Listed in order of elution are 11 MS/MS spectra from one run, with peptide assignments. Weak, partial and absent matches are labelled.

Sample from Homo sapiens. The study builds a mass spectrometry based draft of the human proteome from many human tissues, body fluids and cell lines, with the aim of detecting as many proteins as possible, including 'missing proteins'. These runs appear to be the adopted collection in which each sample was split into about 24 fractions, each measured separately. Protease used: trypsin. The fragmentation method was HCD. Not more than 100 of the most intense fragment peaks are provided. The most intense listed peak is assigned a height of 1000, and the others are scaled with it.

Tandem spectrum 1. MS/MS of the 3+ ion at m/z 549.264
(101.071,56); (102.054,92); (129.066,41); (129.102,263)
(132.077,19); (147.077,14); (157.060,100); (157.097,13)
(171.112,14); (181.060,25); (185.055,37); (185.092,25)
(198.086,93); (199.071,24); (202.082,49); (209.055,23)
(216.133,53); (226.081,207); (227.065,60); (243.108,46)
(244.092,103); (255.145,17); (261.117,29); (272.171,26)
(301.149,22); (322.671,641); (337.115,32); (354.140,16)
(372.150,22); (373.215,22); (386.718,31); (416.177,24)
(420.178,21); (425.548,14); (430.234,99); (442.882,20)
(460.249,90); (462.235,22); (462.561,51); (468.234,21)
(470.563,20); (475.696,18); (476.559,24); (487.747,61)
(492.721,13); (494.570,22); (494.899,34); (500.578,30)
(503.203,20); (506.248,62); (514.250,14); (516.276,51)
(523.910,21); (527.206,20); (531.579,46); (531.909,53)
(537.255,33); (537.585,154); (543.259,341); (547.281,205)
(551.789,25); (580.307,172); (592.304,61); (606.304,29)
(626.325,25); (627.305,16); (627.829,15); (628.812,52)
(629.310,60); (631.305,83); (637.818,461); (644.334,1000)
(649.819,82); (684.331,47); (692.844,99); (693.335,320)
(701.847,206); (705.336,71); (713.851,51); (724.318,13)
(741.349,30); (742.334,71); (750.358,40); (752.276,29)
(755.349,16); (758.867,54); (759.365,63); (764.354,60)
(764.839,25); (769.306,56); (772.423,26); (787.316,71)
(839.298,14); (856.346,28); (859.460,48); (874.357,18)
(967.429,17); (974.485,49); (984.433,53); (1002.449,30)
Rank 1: (carb)-SNQNGKDSKPSSTPR
Confidence: 0.90
Theoretical neutral mass: 1644.7816 Da | Matched intensity: 45% | Protein match: Nucleophosmin (NPM1, P06748) | Protein's organism: Homo sapiens | Precursor neutral mass: 1644.770 Da | Stretches of unproven order: S1-N4, P14-R15
Fragment matches: 644.334 y6, 322.671 y6 2+, 543.259 prec-H2O 3+, 547.281 y5, 580.307 y11 2+, 430.234 y8 2+, 692.844 y13-NH3 2+, 460.249 y4, 487.747 y9 2+, 629.310 y12-NH3 2+ isotope, 101.071 Imm-Q, 216.133 int. SK, 628.812 y12-NH3 2+, 974.485 y9, 859.460 y8, 243.108 int. NQ, 386.718 y7 2+, 1002.449 b9, 856.346 b8-H2O, 272.171 y2, 772.423 y7, 185.092 int. PS, 626.325 y6-H2O, 551.789 y10 2+, 301.149 int. GKD, 373.215 y3, 874.357 b8, 255.145 y2-NH3, 627.305 y6-NH3, 492.721 b9-H2O 2+, 157.097 int. PS-CO

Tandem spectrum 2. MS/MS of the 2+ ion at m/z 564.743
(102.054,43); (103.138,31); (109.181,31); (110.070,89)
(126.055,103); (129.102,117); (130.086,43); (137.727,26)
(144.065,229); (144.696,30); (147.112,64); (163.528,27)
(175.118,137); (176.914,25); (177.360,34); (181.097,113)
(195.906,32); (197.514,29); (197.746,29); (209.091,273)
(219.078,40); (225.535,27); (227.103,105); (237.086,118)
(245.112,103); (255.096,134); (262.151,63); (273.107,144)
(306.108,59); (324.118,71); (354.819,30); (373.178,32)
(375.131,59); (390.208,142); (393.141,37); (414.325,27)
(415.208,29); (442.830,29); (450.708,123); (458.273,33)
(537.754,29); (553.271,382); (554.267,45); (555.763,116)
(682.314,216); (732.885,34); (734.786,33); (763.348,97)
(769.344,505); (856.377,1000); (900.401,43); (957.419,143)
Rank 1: (ac)-ETSSEYQSR
Confidence: 0.99
Theoretical neutral mass: 1127.4731 Da | Matched intensity: 59% | Protein match: Histamine N-methyltransferase (HNMT, P50135) | Protein's organism: Homo sapiens | Precursor neutral mass: 1127.471 Da | Stretches of unproven order: none
Fragment matches: 856.377 y7, 769.344 y6, 553.271 y4, 144.065 a1, 682.314 y5, 273.107 b2, 957.419 y8, 390.208 y3, 175.118 y1, 255.096 b2-H2O, 245.112 a2, 262.151 y2, 102.054 Imm-E, 373.178 y3-NH3

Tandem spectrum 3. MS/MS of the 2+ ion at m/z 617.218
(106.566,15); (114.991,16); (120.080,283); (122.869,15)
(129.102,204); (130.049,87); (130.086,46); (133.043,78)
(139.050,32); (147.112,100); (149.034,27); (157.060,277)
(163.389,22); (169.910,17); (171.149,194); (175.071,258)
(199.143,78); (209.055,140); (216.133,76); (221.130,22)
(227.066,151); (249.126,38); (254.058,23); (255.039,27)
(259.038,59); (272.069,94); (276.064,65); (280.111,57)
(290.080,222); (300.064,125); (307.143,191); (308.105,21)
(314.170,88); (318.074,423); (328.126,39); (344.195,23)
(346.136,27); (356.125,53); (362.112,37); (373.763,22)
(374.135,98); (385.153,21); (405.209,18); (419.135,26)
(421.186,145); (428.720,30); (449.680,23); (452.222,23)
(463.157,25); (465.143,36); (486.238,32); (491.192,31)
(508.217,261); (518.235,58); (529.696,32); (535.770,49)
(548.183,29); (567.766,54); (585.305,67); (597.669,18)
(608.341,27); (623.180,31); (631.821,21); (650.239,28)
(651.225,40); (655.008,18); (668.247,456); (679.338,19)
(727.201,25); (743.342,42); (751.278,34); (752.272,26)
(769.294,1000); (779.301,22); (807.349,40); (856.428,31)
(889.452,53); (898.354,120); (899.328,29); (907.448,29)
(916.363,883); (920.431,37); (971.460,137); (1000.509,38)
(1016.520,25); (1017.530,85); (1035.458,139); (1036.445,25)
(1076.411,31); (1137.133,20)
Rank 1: (ac)-DC(cam)FTC(cam)SNC(cam)K
Confidence: 0.99
Theoretical neutral mass: 1232.4260 Da | Matched intensity: 61% | Protein match: Four and a half LIM domains protein 1 (FHL1, Q13642) | Protein's organism: Homo sapiens | Precursor neutral mass: 1232.421 Da | Stretches of unproven order: D1-C2
Fragment matches: 769.294 y6, 916.363 y7, 668.247 y5, 318.074 b2, 120.080 Imm-F, 508.217 y4, 290.080 a2, 129.102 y1-H2O, 307.143 y2, 421.186 y3, 300.064 b2-H2O, 898.354 y7-H2O, 147.112 y1, 130.049 a1, 133.043 Imm-C(cam), 280.111 int. C(cam)F-CO, 130.086 y1-NH3, 651.225 y5-NH3, 362.112 int. C(cam)SN, 465.143 b3, 751.278 y6-H2O, 529.696 y8-H2O 2+, 491.192 y4-NH3, 899.328 y7-NH3, 548.183 b4-H2O, 650.239 y5-H2O, 752.272 y6-NH3, 463.157 int. TC(cam)SN, 449.680 y7-H2O 2+, 308.105 int. C(cam)F, 385.153 y6 2+

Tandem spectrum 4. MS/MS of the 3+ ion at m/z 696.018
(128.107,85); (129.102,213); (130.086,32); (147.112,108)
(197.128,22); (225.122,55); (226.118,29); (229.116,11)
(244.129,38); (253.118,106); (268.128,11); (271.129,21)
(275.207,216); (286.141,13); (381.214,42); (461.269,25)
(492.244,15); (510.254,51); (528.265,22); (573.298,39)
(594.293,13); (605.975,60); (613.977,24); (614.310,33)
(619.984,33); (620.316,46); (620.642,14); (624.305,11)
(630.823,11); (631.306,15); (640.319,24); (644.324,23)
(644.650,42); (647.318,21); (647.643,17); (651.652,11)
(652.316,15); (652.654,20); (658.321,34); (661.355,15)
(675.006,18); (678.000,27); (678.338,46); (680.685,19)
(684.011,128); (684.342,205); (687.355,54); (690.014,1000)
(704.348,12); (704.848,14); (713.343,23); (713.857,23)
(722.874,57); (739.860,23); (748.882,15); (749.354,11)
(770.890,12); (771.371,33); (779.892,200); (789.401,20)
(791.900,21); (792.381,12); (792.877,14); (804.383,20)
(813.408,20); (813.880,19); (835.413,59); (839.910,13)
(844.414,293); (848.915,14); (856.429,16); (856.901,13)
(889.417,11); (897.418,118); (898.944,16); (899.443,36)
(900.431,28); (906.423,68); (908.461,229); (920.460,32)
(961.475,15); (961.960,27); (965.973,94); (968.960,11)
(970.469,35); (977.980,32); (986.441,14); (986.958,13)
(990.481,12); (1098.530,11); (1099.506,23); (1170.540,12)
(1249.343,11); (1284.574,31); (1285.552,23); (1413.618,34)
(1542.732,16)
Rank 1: (ac)-LDKENALDRAEQAEADKK
Confidence: 0.50
Alternatives: (ac)-LDKENAIDRAEQAEADKK (prob. 0.50)
I/L variants: identical fragment masses.
Precursor neutral mass: 2085.032 Da
Fragment matches for the leading candidate: 690.014 prec-H2O 3+, 844.414 y15 2+, 908.461 y16 2+, 275.207 y2, 129.102 y1-H2O, 779.892 y14 2+, 897.418 b16-H2O 2+, 147.112 y1, 253.118 b2-H2O, 965.973 y17 2+, 128.107 a1, 906.423 b16 2+, 605.975 y16 3+, 835.413 y15-H2O 2+, 722.874 y13 2+, 687.355 y12 2+, 510.254 b4-H2O, 678.338 y12-H2O 2+, 381.214 b3-H2O, 573.298 y10 2+, 244.129 int. DK, 970.469 b17 2+, 771.371 y14-NH3 2+, 130.086 y1-NH3, 900.431 y8-H2O, 961.960 b17-NH3 2+, 461.269 y4, 640.319 b11-H2O 2+, 739.860 b13-H2O 2+, 713.857 y13-H2O 2+, 713.343 b6, 644.324 y6-NH3, 528.265 b4, 271.129 b2, 804.383 b14-H2O 2+, 789.401 y7, 961.475 b17-H2O 2+, 661.355 y6, 704.848 b12-H2O 2+ isotope, 848.915 b15 2+, 839.910 b15-H2O 2+, 704.348 b12-H2O 2+, 770.890 y14-H2O 2+, 624.305 b5-H2O, 229.116 int. LD

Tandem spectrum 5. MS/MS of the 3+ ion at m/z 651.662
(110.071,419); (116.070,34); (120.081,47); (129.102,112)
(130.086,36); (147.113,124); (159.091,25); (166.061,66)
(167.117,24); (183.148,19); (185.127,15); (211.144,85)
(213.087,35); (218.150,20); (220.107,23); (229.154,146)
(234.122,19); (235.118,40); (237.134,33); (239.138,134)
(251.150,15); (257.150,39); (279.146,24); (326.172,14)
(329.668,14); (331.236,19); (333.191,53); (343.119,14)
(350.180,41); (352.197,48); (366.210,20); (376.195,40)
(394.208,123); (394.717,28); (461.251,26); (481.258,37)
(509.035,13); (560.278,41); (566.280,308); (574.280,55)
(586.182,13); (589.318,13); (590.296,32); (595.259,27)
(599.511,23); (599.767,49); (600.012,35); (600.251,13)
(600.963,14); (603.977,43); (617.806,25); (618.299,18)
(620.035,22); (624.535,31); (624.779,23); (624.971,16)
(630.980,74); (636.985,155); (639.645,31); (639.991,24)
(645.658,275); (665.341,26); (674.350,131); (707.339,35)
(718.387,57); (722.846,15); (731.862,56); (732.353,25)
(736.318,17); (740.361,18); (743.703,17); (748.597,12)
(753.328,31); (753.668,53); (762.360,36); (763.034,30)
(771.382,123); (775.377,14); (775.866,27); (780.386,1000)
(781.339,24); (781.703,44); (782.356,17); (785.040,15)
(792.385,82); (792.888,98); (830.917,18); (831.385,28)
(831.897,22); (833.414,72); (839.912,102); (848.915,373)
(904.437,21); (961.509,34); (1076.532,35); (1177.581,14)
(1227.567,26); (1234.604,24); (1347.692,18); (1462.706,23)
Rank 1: (ac)-TLHPDLGTDKDKEQWK
Confidence: 0.99
Theoretical neutral mass: 1951.9640 Da | Matched intensity: 69% | Protein match: L-lactate dehydrogenase A chain (LDHA, P00338) | Protein's organism: Homo sapiens | Precursor neutral mass: 1951.964 Da | Stretches of unproven order: none
Fragment matches: 780.386 y13 2+, 110.071 Imm-H, 848.915 y14 2+, 566.280 y14 3+, 645.658 prec-H2O 3+, 229.154 a2, 239.138 b2-H2O, 674.350 y11 2+, 147.113 y1, 771.382 y13-H2O 2+, 394.208 b3, 129.102 y1-H2O, 839.912 y14-H2O 2+, 833.414 y6, 718.387 y5, 731.862 y12 2+, 333.191 y2, 603.977 y15 3+, 376.195 b3-H2O, 235.118 int. HP, 257.150 b2, 481.258 y7 2+, 130.086 y1-NH3, 213.087 int. PD, 1076.532 y8, 961.509 y7, 116.070 a1, 590.296 y4, 665.341 y11-H2O 2+, 461.251 y3, 159.091 Imm-W, 617.806 y10 2+, 1234.604 y10, 1462.706 y12, 366.210 a3, 1347.692 y11, 618.299 b11 2+, 251.150 int. LH, 326.172 int. PDL, 1177.581 y9

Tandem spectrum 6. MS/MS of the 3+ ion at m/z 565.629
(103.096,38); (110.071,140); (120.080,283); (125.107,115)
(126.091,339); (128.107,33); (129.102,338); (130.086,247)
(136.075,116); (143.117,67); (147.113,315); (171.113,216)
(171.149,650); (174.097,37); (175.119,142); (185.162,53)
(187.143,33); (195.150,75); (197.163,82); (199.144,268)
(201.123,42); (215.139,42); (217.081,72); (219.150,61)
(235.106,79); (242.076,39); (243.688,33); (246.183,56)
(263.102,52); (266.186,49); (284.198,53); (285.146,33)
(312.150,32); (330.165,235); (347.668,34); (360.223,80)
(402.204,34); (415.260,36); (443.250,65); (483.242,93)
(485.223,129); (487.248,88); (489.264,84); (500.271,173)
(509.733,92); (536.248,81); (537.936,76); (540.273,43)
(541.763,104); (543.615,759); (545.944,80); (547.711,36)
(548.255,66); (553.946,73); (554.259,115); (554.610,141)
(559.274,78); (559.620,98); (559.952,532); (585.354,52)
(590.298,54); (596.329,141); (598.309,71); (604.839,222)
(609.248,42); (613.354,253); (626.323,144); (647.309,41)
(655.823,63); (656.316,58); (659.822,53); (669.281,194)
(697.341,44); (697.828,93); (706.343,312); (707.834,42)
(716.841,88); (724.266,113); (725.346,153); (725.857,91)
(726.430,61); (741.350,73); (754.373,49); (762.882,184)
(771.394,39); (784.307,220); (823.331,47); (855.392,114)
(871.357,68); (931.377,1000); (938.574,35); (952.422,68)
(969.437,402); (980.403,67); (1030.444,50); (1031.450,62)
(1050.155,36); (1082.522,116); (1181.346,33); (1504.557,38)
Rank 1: (ac)-KLTDIINNDHENVK
Confidence: 0.99
Theoretical neutral mass: 1693.8635 Da | Matched intensity: 44% | Protein match: Glycerol-3-phosphate dehydrogenase 1-like protein (GPD1L, Q8N335) | Protein's organism: Homo sapiens | Precursor neutral mass: 1693.865 Da | Stretches of unproven order: none
Fragment matches: 559.952 prec-NH3 3+, 969.437 y8, 129.102 y1-H2O, 147.113 y1, 706.343 y12 2+, 613.354 b5, 130.086 y1-NH3, 330.165 int. LTD, 171.113 b1, 762.882 y13 2+, 500.271 b4, 725.346 b12 2+, 626.323 y5, 596.329 b5-NH3, 110.071 Imm-H, 485.223 y8 2+, 1082.522 y9, 855.392 y7, 541.763 y9 2+, 559.620 prec-H2O 3+, 483.242 b4-NH3, 697.828 y12-NH3 2+, 716.841 b12-NH3 2+, 489.264 y4, 360.223 y3, 741.350 y6, 598.309 y10 2+, 952.422 y8-NH3, 143.117 a1, 443.250 int. LTDI, 655.823 y11 2+, 726.430 b6, 246.183 y2, 659.822 b11-NH3 2+, 284.198 b2, 754.373 y13-NH3 2+, 266.186 b2-H2O, 697.341 y12-H2O 2+, 647.309 y11-NH3 2+
Further peaks fit a co-eluting peptide: VVFDDTYDR (2+, m/z 565.26): 175.119 y1, 199.144 b2, 554.259 y4, 669.281 y5, 784.307 y6, 931.377 y7, 1030.444 y8

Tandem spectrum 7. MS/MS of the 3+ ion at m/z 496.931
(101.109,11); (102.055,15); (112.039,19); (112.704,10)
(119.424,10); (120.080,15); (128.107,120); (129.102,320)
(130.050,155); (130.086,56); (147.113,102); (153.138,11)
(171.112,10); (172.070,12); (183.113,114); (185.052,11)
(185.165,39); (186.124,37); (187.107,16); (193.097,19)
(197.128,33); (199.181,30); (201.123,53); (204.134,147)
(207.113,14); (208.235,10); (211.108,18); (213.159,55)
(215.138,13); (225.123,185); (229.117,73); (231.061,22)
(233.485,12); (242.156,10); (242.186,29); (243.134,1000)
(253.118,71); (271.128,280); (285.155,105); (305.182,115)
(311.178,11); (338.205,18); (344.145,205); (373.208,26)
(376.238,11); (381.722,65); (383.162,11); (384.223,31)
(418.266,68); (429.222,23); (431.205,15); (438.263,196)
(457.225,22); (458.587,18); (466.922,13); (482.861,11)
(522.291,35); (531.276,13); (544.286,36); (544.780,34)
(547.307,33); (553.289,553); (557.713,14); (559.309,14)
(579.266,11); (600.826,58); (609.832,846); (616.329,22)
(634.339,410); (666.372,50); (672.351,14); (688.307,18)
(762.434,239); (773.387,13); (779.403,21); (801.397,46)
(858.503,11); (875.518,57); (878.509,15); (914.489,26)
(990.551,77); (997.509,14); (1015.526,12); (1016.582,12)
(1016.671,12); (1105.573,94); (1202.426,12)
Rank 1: (ac)-DLLDDLKSELTGK
Confidence: 0.99
Theoretical neutral mass: 1487.7719 Da | Matched intensity: 81% | Protein match: Annexin A5 (ANXA5, P08758) | Protein's organism: Homo sapiens | Precursor neutral mass: 1487.771 Da | Stretches of unproven order: none
Fragment matches: 243.134 a2, 609.832 y11 2+, 553.289 y10 2+, 634.339 y6, 129.102 y1-H2O, 271.128 b2, 762.434 y7, 344.145 int. LDD, 438.263 y8 2+, 130.050 a1, 204.134 y2, 305.182 y3, 147.113 y1, 1105.573 y10, 990.551 y9, 229.117 int. LD, 253.118 b2-H2O, 418.266 y4, 381.722 y7 2+, 600.826 y11-H2O 2+, 875.518 y8, 130.086 y1-NH3, 201.123 y4-NH3 2+, 666.372 y12 2+, 186.124 y2-H2O, 544.286 y10-H2O 2+, 544.780 y10-NH3 2+, 197.128 int. LT-H2O, 547.307 y5, 242.186 int. LK, 373.208 y7-NH3 2+, 457.225 int. LLDD, 231.061 int. DD, 616.329 y6-H2O, 187.107 y2-NH3, 102.055 Imm-E, 215.138 int. LT, 101.109 Imm-K

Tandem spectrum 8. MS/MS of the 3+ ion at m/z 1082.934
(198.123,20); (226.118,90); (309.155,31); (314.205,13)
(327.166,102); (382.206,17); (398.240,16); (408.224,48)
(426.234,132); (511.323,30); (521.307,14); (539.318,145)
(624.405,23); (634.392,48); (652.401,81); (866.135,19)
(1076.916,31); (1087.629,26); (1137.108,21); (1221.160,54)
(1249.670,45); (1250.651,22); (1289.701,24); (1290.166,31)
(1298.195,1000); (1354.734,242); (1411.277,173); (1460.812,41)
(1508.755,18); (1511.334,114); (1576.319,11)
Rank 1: PQTVILPGPAPWGFRLSGGIDFNQPLVITR
Confidence: 0.90
Theoretical neutral mass: 3245.7713 Da | Matched intensity: 95% | Protein match: PDZ and LIM domain protein 3 (PDLIM3, Q53GG5) | Protein's organism: Homo sapiens | Precursor neutral mass: 3245.780 Da | Stretches of unproven order: P1-Q2, P9-A10, P11-D21, F22-R30
Fragment matches: 1298.195 y24 2+, 1354.734 y25 2+, 1411.277 y26 2+, 539.318 b5, 426.234 b4, 1511.334 y28 2+, 327.166 b3, 226.118 b2, 652.401 b6, 1221.160 y22 2+, 408.224 b4-H2O, 634.392 b6-H2O, 1249.670 y23 2+, 1460.812 y27 2+, 309.155 b3-H2O, 1076.916 prec-H2O 3+, 511.323 a5, 1087.629 y9, 624.405 a6, 1137.108 y20 2+, 198.123 a2, 398.240 a4, 521.307 b5-H2O, 314.205 int. TVI

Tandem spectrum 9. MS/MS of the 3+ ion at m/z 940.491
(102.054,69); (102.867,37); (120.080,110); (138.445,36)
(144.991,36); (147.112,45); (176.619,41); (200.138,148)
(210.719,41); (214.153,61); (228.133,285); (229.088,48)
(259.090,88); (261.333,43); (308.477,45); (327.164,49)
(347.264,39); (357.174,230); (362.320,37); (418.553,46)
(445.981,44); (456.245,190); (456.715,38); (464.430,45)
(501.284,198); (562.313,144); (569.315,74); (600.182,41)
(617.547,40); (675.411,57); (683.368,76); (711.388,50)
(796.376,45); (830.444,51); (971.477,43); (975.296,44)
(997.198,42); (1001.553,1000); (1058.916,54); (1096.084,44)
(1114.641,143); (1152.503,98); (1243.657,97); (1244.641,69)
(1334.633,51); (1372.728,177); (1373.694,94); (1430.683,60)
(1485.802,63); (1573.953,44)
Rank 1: NLEVLNFFN(deam)NQIEELPTQISSLQK
Confidence: 0.45
Alternatives: NLEVLNFFNN(deam)QIEELPTQISSLQK (prob. 0.30); NLEVLNFFNNQ(deam)IEELPTQISSLQK (prob. 0.15); NLEVLNFFNNQIEELPTQISSLQK at M+1 (prob. 0.05)
Protein match: Ras suppressor protein 1 (RSU1, Q15404) | Protein's organism: Homo sapiens | Precursor neutral mass: 2818.451 Da
Fragment matches for the leading candidate: 1001.553 y9, 228.133 b2, 357.174 b3, 501.284 y9 2+, 456.245 b4, 1372.728 y12, 200.138 a2, 562.313 y5, 1114.641 y10, 120.080 Imm-F, 259.090 int. EE, 683.368 b6, 102.054 Imm-E, 1485.802 y13, 1430.683 b12-NH3, 675.411 y6, 830.444 b7, 1334.633 b11, 327.164 int. PTQ, 147.112 y1

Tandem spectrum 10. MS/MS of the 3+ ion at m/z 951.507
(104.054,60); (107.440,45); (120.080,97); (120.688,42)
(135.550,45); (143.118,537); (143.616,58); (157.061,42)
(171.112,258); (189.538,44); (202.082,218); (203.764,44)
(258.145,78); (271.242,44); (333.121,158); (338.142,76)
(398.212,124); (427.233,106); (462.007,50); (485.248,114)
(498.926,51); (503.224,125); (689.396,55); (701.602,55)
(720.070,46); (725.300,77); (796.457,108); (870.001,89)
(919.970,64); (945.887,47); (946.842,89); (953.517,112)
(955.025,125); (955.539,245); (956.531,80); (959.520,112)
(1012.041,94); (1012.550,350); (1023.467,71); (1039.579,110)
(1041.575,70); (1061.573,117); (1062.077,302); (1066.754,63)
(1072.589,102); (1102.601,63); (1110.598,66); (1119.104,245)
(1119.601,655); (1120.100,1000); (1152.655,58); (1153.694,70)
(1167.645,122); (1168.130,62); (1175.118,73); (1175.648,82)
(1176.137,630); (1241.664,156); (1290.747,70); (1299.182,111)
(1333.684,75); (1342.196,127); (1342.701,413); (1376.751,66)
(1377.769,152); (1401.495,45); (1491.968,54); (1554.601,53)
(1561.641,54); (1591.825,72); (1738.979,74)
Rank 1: GISNMLDVN(deam)GLFTLSHITQLVLSHNK
Confidence: 0.80
Alternatives: GISNMLDVNGLFTLSHITQ(deam)LVLSHNK (prob. 0.05)
Too few site-determining ions to place the modification firmly.
Protein match: Ras suppressor protein 1 (RSU1, Q15404) | Protein's organism: Homo sapiens | Precursor neutral mass: 2851.499 Da
Fragment matches for the leading candidate: 1176.137 b22-NH3 2+, 143.118 a2, 171.112 b2, 1119.104 y20 2+, 333.121 int. SNM, 503.224 b5, 398.212 y3, 1061.573 y19 2+, 485.248 y4, 1039.579 y9, 120.080 Imm-F, 1012.041 y18 2+, 1175.648 y21 2+, 258.145 b3, 1110.598 y20-NH3 2+, 1376.751 y12, 104.054 Imm-M, 1152.655 y10

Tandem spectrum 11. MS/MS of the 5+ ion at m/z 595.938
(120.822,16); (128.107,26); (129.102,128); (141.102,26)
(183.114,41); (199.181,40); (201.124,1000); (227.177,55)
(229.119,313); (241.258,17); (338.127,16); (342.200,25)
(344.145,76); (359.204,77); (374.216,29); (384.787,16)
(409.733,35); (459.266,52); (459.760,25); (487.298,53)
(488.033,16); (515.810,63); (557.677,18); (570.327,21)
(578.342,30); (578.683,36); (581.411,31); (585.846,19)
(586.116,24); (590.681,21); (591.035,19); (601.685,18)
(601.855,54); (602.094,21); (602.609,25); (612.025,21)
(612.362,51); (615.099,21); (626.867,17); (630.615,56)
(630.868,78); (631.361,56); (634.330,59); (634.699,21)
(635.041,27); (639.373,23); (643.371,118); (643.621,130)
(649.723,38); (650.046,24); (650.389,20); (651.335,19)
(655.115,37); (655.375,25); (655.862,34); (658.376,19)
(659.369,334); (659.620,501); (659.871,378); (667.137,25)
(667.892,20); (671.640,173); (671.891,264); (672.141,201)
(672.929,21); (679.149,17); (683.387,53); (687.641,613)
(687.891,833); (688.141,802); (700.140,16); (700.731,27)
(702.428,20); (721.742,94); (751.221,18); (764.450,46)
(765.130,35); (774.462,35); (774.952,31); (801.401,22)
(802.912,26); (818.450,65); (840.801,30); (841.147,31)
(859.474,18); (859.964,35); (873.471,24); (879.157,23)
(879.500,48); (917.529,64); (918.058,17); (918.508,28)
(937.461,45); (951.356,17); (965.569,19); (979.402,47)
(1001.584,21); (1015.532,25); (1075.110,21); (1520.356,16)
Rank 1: DLLDDLKSELTGKFEKLIVALM(ox)KPSR
Confidence: 0.99
Theoretical neutral mass: 2974.6413 Da | Matched intensity: 26% | Protein match: Annexin A5 (ANXA5, P08758) | Protein's organism: Homo sapiens | Precursor neutral mass: 2974.654 Da | Stretches of unproven order: D1-L2, D4-L6, S8-E9, G12-K13, F14-L17, P24-R26
Fragment matches: 201.124 a2, 229.119 b2, 721.742 y19 3+, 359.204 y3, 344.145 int. LDD, 818.450 y7, 917.529 y8, 515.810 y9 2+, 634.330 y5, 487.298 y4, 459.266 y8 2+, 764.450 y20 3+, 649.723 y17 3+, 774.462 y13 2+, 409.733 y7 2+, 578.342 y15 3+, 374.216 y6 2+, 342.200 b3, 612.025 y16 3+, 965.569 y17-NH3 2+